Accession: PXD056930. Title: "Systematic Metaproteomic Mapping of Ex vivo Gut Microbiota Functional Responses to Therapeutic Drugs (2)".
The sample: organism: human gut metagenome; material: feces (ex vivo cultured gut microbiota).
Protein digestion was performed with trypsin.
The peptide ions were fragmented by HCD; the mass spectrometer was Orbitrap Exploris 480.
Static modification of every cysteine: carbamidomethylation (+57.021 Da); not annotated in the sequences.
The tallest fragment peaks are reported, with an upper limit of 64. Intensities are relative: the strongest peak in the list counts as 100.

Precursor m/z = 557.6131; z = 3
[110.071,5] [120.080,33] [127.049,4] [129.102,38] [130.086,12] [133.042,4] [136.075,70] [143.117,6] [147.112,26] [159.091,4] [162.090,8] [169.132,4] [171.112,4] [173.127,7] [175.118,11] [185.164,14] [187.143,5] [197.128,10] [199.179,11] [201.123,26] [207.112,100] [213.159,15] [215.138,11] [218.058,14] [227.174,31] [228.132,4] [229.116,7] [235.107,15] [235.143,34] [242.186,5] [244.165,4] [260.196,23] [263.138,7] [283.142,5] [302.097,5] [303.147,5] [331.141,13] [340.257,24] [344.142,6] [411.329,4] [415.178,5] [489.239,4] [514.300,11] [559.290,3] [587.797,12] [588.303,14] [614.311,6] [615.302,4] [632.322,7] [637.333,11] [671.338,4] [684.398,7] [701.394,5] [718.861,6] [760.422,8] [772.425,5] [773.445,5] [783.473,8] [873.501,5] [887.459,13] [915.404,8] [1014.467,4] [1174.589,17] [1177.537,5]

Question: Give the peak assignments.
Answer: 147.112 y1; 260.196 y2; 632.322 y5; 760.422 y6; 873.501 y7; 559.290 y9^2; 1174.589 y10; 587.797 y10^2; 637.333 y11^2; 718.861 y12^2; 235.107 b2; 129.102 y1-H2O; 130.086 y1-NH3; 242.186 y2-H2O; 614.311 y5-H2O; 207.112 a2; 201.123 int. DI-CO; 229.116 int. DI; 235.143 int. YV-CO; 263.138 int. YV; 302.097 int. GDE; 415.178 int. GDEL; 120.080 imm F; 136.075 imm Y; 588.303 y10^2 iso1

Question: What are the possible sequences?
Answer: SFYVGDELKQEDIK, 0.99